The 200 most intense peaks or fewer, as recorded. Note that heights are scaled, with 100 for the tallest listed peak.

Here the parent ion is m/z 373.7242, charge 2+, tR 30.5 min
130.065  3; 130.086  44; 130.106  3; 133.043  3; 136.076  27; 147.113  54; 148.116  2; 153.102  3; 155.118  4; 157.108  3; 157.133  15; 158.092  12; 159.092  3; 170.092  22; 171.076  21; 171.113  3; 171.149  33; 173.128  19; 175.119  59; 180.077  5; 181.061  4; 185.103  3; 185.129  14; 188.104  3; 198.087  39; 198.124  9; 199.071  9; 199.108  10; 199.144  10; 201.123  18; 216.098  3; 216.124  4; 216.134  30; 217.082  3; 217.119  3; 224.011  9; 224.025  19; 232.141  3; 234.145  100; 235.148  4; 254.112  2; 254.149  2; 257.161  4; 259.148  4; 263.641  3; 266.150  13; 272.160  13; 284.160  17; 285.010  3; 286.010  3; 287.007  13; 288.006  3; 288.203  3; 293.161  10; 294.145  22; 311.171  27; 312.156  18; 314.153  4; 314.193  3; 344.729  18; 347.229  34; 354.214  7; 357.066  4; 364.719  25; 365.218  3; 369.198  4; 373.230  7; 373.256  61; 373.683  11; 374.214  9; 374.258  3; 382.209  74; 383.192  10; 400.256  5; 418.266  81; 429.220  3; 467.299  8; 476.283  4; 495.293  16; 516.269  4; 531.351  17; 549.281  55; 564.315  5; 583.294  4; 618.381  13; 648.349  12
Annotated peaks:
ion	m/z
y2	234.145
y4	418.266
b4-H2O	382.209
y1	147.113
y1-NH3	130.086
b2-H2O	198.087
y3	347.229
y2-H2O	216.134
b3-H2O	311.171
precursor-H2O^2+	364.719
y4-NH3^2+	201.123
b3-NH3	312.156
y5	531.351
b5-H2O	495.293
int(IA-CO)	157.133
int(IA)	185.129
y6	618.381
int(SIA)	272.160
b4-NH3	383.192
b2-NH3	199.071
y4-H2O	400.256
y2 isotope	235.148
y2-NH3	217.119
a2	188.104
precursor-H2O^2+ isotope	365.218
b2	216.098
y1 isotope	148.116
int(SIA-H2O)	254.149
Best match: QSIALSK [99%]
PTMs: none
Calculated mass: 745.4334 Da
Mass error: +0.6 ppm
Cleavages seen: 6 of 6
Neutral mass: 745.434 Da

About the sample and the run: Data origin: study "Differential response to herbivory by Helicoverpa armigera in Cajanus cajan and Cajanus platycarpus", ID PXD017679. The sample is from Cajanus cajan. Sample details: material: leaf. The protein sample was treated with trypsin for digestion. Instrument | Q Exactive HF.